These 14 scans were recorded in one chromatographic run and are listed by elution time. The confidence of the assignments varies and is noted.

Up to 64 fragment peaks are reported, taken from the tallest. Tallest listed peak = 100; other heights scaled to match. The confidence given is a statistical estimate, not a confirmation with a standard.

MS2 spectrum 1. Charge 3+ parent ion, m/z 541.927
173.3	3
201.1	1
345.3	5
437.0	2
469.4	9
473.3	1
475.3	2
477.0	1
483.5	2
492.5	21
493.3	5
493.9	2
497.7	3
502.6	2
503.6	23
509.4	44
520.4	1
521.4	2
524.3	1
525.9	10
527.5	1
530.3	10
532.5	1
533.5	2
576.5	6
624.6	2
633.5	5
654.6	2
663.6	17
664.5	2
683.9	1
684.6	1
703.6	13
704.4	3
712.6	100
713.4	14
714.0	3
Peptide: TVGTNTPPS(ph)PGFGRR [0.70] or TVGTNT(ph)PPSPGFGRR [0.30]
The site of the modification is ambiguous.
Protein match: Tensin-1 (Tns1, E9Q0S6)
Protein positions: 1338-1352
Marked peaks for the leading candidate:
m/z 509.4: parent-H3PO4+++
m/z 525.9: y9++
m/z 576.5: y10++
m/z 633.5: y11++
m/z 663.6: y13-H3PO4++
m/z 703.6: y13-H2O++
m/z 712.6: y13++

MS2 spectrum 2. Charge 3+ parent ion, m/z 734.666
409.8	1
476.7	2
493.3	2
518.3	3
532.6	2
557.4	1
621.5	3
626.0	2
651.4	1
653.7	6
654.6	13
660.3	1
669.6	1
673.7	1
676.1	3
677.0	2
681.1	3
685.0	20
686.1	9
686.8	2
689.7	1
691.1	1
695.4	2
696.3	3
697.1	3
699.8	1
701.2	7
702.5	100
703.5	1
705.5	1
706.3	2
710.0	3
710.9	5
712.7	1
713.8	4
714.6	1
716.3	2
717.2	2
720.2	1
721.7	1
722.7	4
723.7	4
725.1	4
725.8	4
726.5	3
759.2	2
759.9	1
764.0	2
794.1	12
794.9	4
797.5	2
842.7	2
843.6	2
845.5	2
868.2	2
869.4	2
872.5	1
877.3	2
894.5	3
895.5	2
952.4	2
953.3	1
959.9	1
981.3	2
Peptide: LEKM(ox)PS(ph)IPEEPEHGDLER [0.90]
Matched intensity: 48%
Bond coverage: 4 of 17
Protein match: Striated muscle-specific serine/threonine-protein kinase (Speg, Q62407)
Protein positions: 1172-1189
Residues the ladder does not order: L1-M4, P5-S6, P8-E12, H13-R18
Marked peaks:
m/z 518.3: b4
m/z 654.6: y11++
m/z 702.5: parent-H3PO4+++
m/z 710.9: y12++
m/z 726.5: y6
m/z 794.1: y14-H3PO4++ or y13++
m/z 894.5: b8-H3PO4
m/z 895.5: b8-H3PO4 iso1

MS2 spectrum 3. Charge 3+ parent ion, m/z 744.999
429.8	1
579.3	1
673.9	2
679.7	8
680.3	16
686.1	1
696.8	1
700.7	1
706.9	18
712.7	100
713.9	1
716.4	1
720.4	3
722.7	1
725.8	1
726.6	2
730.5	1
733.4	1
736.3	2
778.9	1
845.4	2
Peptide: RIS(ph)QTS(ph)QVSIDAAHGYSPR [0.20] or RIS(ph)QTSQVS(ph)IDAAHGYSPR [0.10] or RISQTS(ph)QVS(ph)IDAAHGYSPR [0.10] or RIS(ph)QT(ph)SQVSIDAAHGYSPR [0.05]
The site of the modification is ambiguous.
Marked peaks for the leading candidate:
m/z 712.7: parent-H3PO4+++

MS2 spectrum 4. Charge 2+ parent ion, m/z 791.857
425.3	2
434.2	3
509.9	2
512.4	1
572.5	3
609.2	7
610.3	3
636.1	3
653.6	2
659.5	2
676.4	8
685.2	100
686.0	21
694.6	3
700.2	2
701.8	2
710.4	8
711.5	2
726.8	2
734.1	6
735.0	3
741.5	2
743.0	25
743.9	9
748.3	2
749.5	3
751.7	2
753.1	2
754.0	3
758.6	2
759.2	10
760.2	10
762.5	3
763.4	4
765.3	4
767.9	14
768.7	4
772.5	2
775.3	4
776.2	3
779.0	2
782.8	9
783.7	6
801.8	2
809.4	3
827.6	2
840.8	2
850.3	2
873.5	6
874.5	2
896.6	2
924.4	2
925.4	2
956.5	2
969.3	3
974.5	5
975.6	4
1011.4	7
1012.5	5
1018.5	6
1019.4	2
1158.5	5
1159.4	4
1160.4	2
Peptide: VDPIM(ox)SDVTPTS(ph)PK [0.85] or VDPIM(ox)SDVTPT(ph)SPK [0.10]
The site of the modification is ambiguous.
Matched intensity: 51%
Bond coverage: 7 of 13
Protein match: Nascent polypeptide-associated complex subunit alpha, muscle-specific form (Naca, P70670)
Protein positions: 811-824
Residues the ladder does not order: V1-D2, P3-I4, P10-K14
Marked peaks for the leading candidate:
m/z 425.3: b4
m/z 609.2: y5
m/z 610.3: y5 iso1
m/z 685.2: y12++
m/z 710.4: y6
m/z 743.0: parent-H3PO4++
m/z 782.8: parent-H2O++
m/z 809.4: y7
m/z 873.5: b8
m/z 874.5: b8 iso1
m/z 924.4: y8
m/z 925.4: y8 iso1
m/z 974.5: b9
m/z 1011.4: y9
m/z 1012.5: y9 iso1
m/z 1158.5: y10
m/z 1159.4: y10 iso1

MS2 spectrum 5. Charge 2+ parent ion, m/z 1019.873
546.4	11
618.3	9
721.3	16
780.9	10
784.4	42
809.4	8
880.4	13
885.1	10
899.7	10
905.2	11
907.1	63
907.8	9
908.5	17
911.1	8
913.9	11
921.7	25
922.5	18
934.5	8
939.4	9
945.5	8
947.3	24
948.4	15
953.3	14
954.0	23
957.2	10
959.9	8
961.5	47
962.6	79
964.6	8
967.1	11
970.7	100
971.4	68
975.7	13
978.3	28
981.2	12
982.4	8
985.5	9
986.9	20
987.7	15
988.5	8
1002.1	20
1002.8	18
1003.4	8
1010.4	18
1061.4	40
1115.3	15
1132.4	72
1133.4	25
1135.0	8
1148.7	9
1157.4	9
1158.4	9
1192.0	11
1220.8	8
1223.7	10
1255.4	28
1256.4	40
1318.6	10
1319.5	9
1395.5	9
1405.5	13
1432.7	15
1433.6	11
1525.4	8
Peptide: (pyro)-QAS(ph)EQNWANYS(ph)AEQNR [0.98]
Matched intensity: 46%
Bond coverage: 9 of 15
Protein match: Gap junction alpha-1 protein (Gja1, P23242)
Protein positions: 304-319
Residues the ladder does not order: A2-E4, S11-A12, E13-R16
Marked peaks:
m/z 546.4: y4
m/z 721.3: b6
m/z 780.9: y12++
m/z 784.4: y6
m/z 809.4: b7-H3PO4
m/z 880.4: b8-H3PO4
m/z 907.1: b7
m/z 947.3: y7
m/z 948.4: y7 iso1
m/z 964.6: y15++
m/z 970.7: parent-H3PO4++
m/z 978.3: b8
m/z 1061.4: y8
m/z 1132.4: y9
m/z 1133.4: y9 iso1
m/z 1157.4: b10-H3PO4
m/z 1255.4: b10
m/z 1318.6: y10
m/z 1319.5: y10 iso1
m/z 1395.5: b12-H3PO4
m/z 1405.5: b11-NH3
m/z 1432.7: y11
m/z 1433.6: y11 iso1

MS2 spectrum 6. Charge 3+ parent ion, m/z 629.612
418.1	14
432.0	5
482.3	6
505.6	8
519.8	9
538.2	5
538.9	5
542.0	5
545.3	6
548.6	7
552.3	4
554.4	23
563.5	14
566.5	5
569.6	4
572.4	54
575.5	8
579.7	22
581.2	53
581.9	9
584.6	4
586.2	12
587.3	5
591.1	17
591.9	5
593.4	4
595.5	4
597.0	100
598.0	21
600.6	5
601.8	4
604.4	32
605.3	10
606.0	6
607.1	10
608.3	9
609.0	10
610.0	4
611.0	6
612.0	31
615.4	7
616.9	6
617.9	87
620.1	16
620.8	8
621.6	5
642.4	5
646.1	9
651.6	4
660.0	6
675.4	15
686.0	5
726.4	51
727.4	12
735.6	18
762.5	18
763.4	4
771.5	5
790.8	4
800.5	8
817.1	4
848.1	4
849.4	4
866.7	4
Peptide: RSS(ph)PAFPGGTSSAWENR [0.75] or RS(ph)SPAFPGGTSSAWENR [0.20]
The site of the modification is ambiguous.
Protein match: Proline rich basic protein 1 (Prob1, A0A087WR45)
Protein positions: 421-437
Marked peaks for the leading candidate:
m/z 519.8: b10++
m/z 554.4: b11-H2O++
m/z 563.5: b11++
m/z 581.2: y11++
m/z 593.4: b13-H3PO4++
m/z 597.0: parent-H3PO4+++
m/z 604.4: y4
m/z 605.3: y4 iso1
m/z 607.1: b12++
m/z 642.4: b13++
m/z 646.1: y12-H2O++
m/z 675.4: y5
m/z 726.4: b6
m/z 727.4: b6 iso1
m/z 735.6: b14++
m/z 762.5: y6
m/z 763.4: y6 iso1
m/z 849.4: y7

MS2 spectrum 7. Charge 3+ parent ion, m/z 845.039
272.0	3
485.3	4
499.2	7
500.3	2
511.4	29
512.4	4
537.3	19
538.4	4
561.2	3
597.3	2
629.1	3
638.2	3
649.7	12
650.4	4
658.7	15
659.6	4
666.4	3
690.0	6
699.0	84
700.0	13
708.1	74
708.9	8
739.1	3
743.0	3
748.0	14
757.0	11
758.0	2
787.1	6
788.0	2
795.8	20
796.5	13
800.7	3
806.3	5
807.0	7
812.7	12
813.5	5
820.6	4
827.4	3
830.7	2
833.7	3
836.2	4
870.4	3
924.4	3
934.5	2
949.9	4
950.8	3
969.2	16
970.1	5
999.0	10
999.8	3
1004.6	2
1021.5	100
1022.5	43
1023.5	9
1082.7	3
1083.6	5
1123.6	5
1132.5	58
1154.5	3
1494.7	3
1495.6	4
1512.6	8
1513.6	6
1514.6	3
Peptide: RS(ph)DSAPPS(ph)PVSATVPEEEPPAPR [0.50] or RSDS(ph)APPS(ph)PVSATVPEEEPPAPR [0.30] or RSDSAPPS(ph)PVS(ph)ATVPEEEPPAPR [0.10]
The site of the modification is ambiguous.
Protein match: Junctophilin-2 (Jph2, Q9ET78)
Protein positions: 590-612
Marked peaks for the leading candidate:
m/z 272.0: y2
m/z 499.2: b5-H3PO4
m/z 500.3: b5-H3PO4 iso1
m/z 511.4: y9++
m/z 537.3: y5
m/z 538.4: y5 iso1
m/z 597.3: b5
m/z 658.7: b13-H3PO4++
m/z 666.4: y6
m/z 708.1: b14-H3PO4++
m/z 748.0: b14-H2O++
m/z 757.0: b14++
m/z 812.7: parent-H3PO4+++
m/z 924.4: y8
m/z 934.5: b17++
m/z 949.9: b18-H3PO4++
m/z 969.2: y18++
m/z 999.0: b18++ or y20-H3PO4++
m/z 1021.5: y9
m/z 1022.5: y9 iso1
m/z 1082.7: b21-H3PO4++
m/z 1154.5: b10
m/z 1494.7: b14-H2O
m/z 1495.6: b14-NH3
m/z 1512.6: b14
m/z 1513.6: b14 iso1

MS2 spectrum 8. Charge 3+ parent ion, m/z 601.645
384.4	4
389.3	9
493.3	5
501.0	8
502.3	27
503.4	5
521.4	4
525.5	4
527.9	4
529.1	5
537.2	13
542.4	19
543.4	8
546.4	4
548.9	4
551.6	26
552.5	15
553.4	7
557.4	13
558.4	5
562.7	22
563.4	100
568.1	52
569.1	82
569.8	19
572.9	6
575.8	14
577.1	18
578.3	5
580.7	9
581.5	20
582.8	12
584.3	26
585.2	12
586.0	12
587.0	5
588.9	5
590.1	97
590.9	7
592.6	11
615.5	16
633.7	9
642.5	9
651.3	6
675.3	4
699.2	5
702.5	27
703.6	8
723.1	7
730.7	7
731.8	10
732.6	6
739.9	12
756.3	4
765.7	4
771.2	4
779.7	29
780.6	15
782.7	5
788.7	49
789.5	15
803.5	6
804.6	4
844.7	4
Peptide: VQLLHS(ph)QNTSLINQK [0.90] or VQLLHSQNT(ph)SLINQK [0.05]
The site of the modification is ambiguous.
Matched intensity: 29%
Bond coverage: 8 of 14
Residues the ladder does not order: V1-Q2, H5-N8, N13-K15
Marked peaks for the leading candidate:
m/z 389.3: y3
m/z 501.0: b8++
m/z 502.3: y4
m/z 503.4: y4 iso1
m/z 542.4: b9-H2O++
m/z 551.6: b9++
m/z 569.1: parent-H3PO4+++
m/z 615.5: y5
m/z 675.3: y11++
m/z 702.5: y6
m/z 703.6: y6 iso1
m/z 731.8: y12++
m/z 788.7: y13++

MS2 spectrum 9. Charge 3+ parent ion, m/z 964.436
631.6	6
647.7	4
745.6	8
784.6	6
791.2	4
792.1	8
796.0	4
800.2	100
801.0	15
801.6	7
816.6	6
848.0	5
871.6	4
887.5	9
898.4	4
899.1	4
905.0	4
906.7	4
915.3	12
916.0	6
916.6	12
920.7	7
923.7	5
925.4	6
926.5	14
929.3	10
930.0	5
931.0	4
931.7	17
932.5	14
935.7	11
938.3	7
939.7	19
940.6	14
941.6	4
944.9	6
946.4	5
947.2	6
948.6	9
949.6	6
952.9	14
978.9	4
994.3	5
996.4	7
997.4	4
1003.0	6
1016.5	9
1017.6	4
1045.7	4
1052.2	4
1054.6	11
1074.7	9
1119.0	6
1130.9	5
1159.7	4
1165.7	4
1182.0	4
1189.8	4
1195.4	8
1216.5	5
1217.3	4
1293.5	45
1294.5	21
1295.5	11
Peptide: RSS(ph)LMEPDPAEPPSTTVEAANGAEQAR [0.45] or RS(ph)SLMEPDPAEPPSTTVEAANGAEQAR [0.45]
The site of the modification is ambiguous.
Protein match: Smoothelin (Smtn, A0AAQ4VMU7)
Protein positions: 140-166
Marked peaks for the leading candidate:
m/z 800.2: y16++
m/z 887.5: y9
m/z 898.4: b8-H3PO4
m/z 939.7: y19-H2O++
m/z 948.6: y19++
m/z 996.4: b8
m/z 997.4: b8 iso1
m/z 1016.5: y10
m/z 1017.6: y10 iso1
m/z 1054.6: y21++
m/z 1293.5: b11
m/z 1294.5: b11 iso1

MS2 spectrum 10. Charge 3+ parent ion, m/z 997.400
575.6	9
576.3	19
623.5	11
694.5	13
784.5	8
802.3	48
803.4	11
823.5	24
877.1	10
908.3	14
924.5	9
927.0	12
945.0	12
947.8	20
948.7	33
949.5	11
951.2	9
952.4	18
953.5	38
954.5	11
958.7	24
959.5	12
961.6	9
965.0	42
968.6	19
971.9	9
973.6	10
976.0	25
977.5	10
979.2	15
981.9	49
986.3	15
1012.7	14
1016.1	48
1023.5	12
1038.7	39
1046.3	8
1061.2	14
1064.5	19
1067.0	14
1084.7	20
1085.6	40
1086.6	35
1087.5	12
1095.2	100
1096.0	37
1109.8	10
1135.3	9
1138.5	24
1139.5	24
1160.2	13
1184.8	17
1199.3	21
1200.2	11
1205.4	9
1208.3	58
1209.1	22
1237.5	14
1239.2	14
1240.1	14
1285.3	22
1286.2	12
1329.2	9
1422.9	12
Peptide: TSEEEPEPSVS(ph)ENEEVDAEEANSFQK [0.90]
Matched intensity: 42%
Bond coverage: 11 of 25
Protein match: Beta-taxilin (Txlnb, Q8VBT1)
Protein positions: 476-501
Residues the ladder does not order: T1-E5, P6-E7, P8-V10, S11-E15, N22-Q25
Marked peaks:
m/z 576.3: b5
m/z 623.5: y5
m/z 694.5: y6
m/z 802.3: b7
m/z 803.4: b7 iso1
m/z 823.5: y7
m/z 927.0: b16++
m/z 952.4: y8
m/z 953.5: y16++
m/z 965.0: parent-H3PO4+++
m/z 1023.5: y9
m/z 1084.7: b19++
m/z 1085.6: b10
m/z 1086.6: b10 iso1
m/z 1095.2: y19++
m/z 1138.5: y10
m/z 1208.3: y21++
m/z 1237.5: y11
m/z 1422.9: b25++

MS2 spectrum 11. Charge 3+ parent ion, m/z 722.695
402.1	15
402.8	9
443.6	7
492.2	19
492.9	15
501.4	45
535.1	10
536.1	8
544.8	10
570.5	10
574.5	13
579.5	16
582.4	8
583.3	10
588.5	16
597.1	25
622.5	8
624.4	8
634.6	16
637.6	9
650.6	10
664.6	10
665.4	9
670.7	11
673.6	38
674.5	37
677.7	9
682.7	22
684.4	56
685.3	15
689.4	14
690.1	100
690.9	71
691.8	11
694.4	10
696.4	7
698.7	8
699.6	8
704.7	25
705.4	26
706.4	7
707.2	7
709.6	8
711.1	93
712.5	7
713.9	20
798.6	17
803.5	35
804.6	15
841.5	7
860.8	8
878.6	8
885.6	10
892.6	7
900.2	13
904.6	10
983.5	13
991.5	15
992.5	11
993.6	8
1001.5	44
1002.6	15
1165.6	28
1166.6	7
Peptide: SLS(ph)PAKEVVSSPTPESTTLR [0.90] or S(ph)LSPAKEVVSSPTPESTTLR [0.10]
The site of the modification is ambiguous.
Matched intensity: 40%
Bond coverage: 7 of 19
Protein match: Striated muscle-specific serine/threonine-protein kinase (Speg, Q62407)
Protein positions: 2934-2953
Residues the ladder does not order: S1-S3, P4-V8, P14-R20
Marked peaks for the leading candidate:
m/z 501.4: y9++
m/z 544.8: y10++
m/z 574.5: b11-H2O++
m/z 583.3: b11++ or b12-H3PO4++
m/z 588.5: y11++
m/z 673.6: b13-H2O++
m/z 682.7: b13++
m/z 689.4: y6-NH3
m/z 690.1: parent-H3PO4+++
m/z 803.5: y7
m/z 804.6: y7 iso1
m/z 892.6: b8
m/z 900.2: y17++
m/z 904.6: y8
m/z 983.5: y18++ or y9-H2O
m/z 991.5: b9
m/z 992.5: b9 iso1
m/z 1001.5: y9
m/z 1002.6: y9 iso1
m/z 1165.6: b11
m/z 1166.6: b11 iso1

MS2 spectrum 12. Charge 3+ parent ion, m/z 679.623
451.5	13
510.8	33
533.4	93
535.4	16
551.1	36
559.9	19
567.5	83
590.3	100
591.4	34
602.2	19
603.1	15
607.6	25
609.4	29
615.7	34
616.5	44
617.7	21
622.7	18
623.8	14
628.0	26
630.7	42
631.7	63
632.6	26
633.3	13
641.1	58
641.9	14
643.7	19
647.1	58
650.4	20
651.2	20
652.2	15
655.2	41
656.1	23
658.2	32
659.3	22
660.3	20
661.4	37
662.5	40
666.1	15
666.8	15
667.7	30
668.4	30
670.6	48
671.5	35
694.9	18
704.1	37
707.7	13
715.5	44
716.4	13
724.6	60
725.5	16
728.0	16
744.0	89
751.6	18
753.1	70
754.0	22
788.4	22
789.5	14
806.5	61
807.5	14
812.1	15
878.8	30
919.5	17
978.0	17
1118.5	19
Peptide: TRFGSC(cam)ES(ph)LLESGPC(cam)TR [0.70] or T(ph)RFGSC(cam)ESLLESGPC(cam)TR [0.10] or TRFGS(ph)C(cam)ESLLESGPC(cam)TR [0.10]
The site of the modification is ambiguous.
Protein match: Myosin XVIIIb (Myo18b, E9PV66)
Protein positions: 2389-2405
Marked peaks for the leading candidate:
m/z 510.8: b9-H3PO4++
m/z 533.4: y4
m/z 559.9: b9++
m/z 567.5: b10-H3PO4++
m/z 590.3: y5
m/z 591.4: y5 iso1
m/z 607.6: b10-H2O++
m/z 616.5: b10++
m/z 647.1: parent-H3PO4+++
m/z 704.1: b13-H3PO4++
m/z 724.6: b12++
m/z 753.1: b13++
m/z 788.4: y13++ or y7-H2O
m/z 806.5: y7
m/z 807.5: y7 iso1
m/z 919.5: y8
m/z 1118.5: b9

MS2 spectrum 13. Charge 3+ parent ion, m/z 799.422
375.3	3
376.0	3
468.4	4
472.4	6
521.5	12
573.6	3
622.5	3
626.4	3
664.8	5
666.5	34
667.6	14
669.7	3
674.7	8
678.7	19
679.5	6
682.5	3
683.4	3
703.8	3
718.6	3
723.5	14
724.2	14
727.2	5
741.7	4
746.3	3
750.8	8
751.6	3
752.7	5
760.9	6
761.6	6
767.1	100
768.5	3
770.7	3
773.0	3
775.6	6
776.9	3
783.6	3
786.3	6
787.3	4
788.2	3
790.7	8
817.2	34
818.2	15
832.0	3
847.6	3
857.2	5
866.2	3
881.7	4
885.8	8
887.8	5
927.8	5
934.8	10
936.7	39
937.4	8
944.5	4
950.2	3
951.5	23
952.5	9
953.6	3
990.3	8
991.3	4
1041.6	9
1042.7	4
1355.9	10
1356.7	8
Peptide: SSILQHERPPPLPPT(ph)PTPVPR [0.65] or SSILQHERPPPLPPTPT(ph)PVPR [0.35]
The site of the modification is ambiguous.
Marked peaks for the leading candidate:
m/z 375.3: y7-H3PO4++
m/z 468.4: y4
m/z 472.4: y9-H3PO4++
m/z 521.5: y9++
m/z 666.5: y6
m/z 667.6: y6 iso1
m/z 678.7: b12++
m/z 723.5: y13++
m/z 752.7: y14-H3PO4++
m/z 767.1: parent-H3PO4+++
m/z 775.6: b14++
m/z 817.2: b15-H3PO4++ or y15-H3PO4++
m/z 847.6: y7
m/z 934.8: y16++
m/z 944.5: y8
m/z 951.5: b8
m/z 952.5: b8 iso1
m/z 1041.6: y9
m/z 1042.7: y9 iso1
m/z 1355.9: b12
m/z 1356.7: b12 iso1

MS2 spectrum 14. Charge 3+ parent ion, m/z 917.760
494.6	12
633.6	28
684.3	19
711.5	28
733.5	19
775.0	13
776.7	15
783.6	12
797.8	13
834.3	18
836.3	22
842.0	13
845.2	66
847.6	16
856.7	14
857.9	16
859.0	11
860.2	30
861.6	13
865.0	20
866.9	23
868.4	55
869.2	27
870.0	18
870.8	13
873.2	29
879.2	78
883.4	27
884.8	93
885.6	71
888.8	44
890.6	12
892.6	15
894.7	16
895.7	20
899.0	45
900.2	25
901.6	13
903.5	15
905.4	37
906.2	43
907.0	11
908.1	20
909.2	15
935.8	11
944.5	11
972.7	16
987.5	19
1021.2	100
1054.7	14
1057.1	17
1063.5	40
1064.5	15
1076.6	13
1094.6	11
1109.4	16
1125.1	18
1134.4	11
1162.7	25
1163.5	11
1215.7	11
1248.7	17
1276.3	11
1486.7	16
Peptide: LGEQGPEPGPTPPQTPT(ph)PPST(ph)PPLAK [0.35] or LGEQGPEPGPTPPQT(ph)PTPPST(ph)PPLAK [0.20] or LGEQGPEPGPTPPQTPT(ph)PPS(ph)TPPLAK [0.20] or LGEQGPEPGPTPPQT(ph)PTPPS(ph)TPPLAK [0.10]
The site of the modification is ambiguous.
Protein match: Rho GTPase-activating protein 17 (Arhgap17, Q3UIA2)
Protein positions: 720-745
Marked peaks for the leading candidate:
m/z 494.6: y9++
m/z 633.6: y11++
m/z 711.5: b7
m/z 783.6: b16-H2O++
m/z 845.2: y15++
m/z 884.8: parent-H3PO4+++
m/z 890.6: y8
m/z 895.7: y16++
m/z 972.7: y18++
m/z 987.5: y9
m/z 1021.2: y19++
m/z 1063.5: b11
m/z 1064.5: b11 iso1
m/z 1134.4: y21++
m/z 1162.7: y22++ or b22++
m/z 1486.7: b15

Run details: Taxon: Mus musculus. The sample: material: heart; extract: phosphopeptide enrichment (Fe-IMAC); method: LTQ Orbitrap Velos, CID ion trap MS/MS. Enzymatic digestion was performed using trypsin. The fragments were produced by CID. Low-resolution MS/MS; allow 0.5 m/z on fragment masses.